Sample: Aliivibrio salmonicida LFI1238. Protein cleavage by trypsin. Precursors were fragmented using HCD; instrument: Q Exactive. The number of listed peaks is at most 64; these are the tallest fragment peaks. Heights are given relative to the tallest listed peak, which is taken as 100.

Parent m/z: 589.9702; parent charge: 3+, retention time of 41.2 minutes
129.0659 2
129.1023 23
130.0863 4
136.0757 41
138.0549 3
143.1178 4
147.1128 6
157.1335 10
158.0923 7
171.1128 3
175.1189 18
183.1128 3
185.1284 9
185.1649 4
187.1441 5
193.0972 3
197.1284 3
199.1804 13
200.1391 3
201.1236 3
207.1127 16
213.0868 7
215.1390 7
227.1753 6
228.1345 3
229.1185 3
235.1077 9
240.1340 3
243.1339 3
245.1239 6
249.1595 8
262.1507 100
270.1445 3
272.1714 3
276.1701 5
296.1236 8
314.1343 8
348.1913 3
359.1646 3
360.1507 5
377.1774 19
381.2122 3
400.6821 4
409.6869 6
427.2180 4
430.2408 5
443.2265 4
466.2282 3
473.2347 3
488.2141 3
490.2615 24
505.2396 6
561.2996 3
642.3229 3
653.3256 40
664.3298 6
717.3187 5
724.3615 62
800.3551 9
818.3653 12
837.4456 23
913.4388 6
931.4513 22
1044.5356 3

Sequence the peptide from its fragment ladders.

The precursor is at m/z 589.9702, its charge is 3+, and its neutral mass is 1766.889 Da.

The y series is read from the C-terminus and starts from water plus a proton (19.018):
y1 175.1189: +156.1011 = R
y2 262.1507: +87.0318 = S
y3 377.1774: +115.0267 = D
y4 490.2615: +113.0841 = L/I
y5 653.3256: +163.0641 = Y
y6 724.3615: +71.0359 = A
y7 837.4456: +113.0841 = L/I
Subtract the last y ion from the whole peptide (MH+): 930.45 = a stretch that the mass alone does not identify

b series, N-terminal residue first, counted from a proton (1.007):
b2 276.1701: +275.1628 = a gap that may be F + K (this step gives no order)
b4 505.2396: +229.0695 = a gap that may be D + N (this step gives no order)
b6 717.3187: +212.0791 = a gap that may be D + P (this step gives no order)
b7 818.3653: +101.0466 = T
b8 931.4513: +113.0860 = L/I
b9 1044.5356: +113.0843 = L/I

Combined: [275.1628 Da][229.0695 Da][212.0791 Da]TLLAYLDSR. These steps give only the mass of each gap. L = Leu or Ile.

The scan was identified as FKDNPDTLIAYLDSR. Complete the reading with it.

The gap of 275.1628 is FK, calculated 275.163.
The gap of 229.0695 is DN, calculated 229.070.
The gap of 212.0791 is PD, calculated 212.080.
Its calculated mass is 1766.884 Da, and the precursor gives 1766.889.

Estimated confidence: very strong
Matched peaks:
262.1507	y2
724.3615	y6
136.0757	imm. Y
653.3256	y5
490.2615	y4
837.4456	y7
931.4513	b8
377.1774	y3
175.1189	y1
207.1127	internal-AY-CO
199.1804	internal-LI-CO
818.3653	b7
157.1335	internal-IA-CO
800.3551	b7-H2O
235.1077	internal-AY
185.1284	internal-IA
314.1343	internal-PDT
296.1236	internal-PDT-H2O
213.0868	internal-PD
215.1390	internal-TL
158.0923	y1-NH3
245.1239	y2-NH3
913.4388	b8-H2O
227.1753	internal-LI
409.6869	b7^2
505.2396	b4
360.1507	y3-NH3
187.1441	internal-TL-CO
717.3187	b6
276.1701	b2
400.6821	b7-H2O^2
427.2180	internal-PDTL
229.1185	internal-LD
466.2282	b8^2
348.1913	internal-IAY
201.1236	internal-LD-CO
473.2347	y4-NH3
359.1646	b6^2
197.1284	internal-TL-H2O
1044.5356	b9
488.2141	b4-NH3